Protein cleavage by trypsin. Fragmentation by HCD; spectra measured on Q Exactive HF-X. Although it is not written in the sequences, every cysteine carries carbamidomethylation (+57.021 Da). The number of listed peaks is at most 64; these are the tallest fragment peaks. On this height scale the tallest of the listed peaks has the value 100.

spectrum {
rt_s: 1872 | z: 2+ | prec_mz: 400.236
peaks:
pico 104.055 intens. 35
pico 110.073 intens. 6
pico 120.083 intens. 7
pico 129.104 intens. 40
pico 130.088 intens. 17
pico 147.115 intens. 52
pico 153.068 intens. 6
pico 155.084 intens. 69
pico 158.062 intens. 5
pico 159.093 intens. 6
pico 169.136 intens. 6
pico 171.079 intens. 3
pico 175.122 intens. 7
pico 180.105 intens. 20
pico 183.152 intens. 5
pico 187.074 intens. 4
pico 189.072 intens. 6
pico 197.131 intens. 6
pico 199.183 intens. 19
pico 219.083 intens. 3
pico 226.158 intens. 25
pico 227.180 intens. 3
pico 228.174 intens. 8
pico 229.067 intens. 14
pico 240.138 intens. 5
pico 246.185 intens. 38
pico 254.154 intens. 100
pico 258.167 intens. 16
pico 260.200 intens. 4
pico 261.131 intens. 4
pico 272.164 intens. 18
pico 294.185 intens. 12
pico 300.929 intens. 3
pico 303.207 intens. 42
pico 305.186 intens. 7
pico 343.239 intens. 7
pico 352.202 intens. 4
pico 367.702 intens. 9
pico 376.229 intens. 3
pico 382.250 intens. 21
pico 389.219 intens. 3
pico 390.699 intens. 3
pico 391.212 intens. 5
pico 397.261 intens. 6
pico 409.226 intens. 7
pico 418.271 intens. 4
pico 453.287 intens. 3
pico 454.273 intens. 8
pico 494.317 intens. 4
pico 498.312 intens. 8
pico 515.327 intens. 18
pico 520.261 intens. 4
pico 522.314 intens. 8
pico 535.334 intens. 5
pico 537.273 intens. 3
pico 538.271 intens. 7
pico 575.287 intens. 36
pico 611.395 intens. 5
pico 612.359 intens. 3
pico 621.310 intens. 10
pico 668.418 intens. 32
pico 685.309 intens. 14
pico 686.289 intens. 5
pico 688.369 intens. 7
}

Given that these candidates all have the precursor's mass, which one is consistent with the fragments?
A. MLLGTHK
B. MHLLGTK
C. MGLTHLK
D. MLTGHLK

Answer: C, MGLTHLK.

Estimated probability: 99%
Marked peaks: 104.055 = Imm-M, 110.073 = Imm-H, 129.104 = y1-H2O, 130.088 = y1-NH3, 147.115 = y1, 189.072 = b2, 260.200 = y2, 397.261 = y3, 498.312 = y4, 611.395 = y5, 668.418 = y6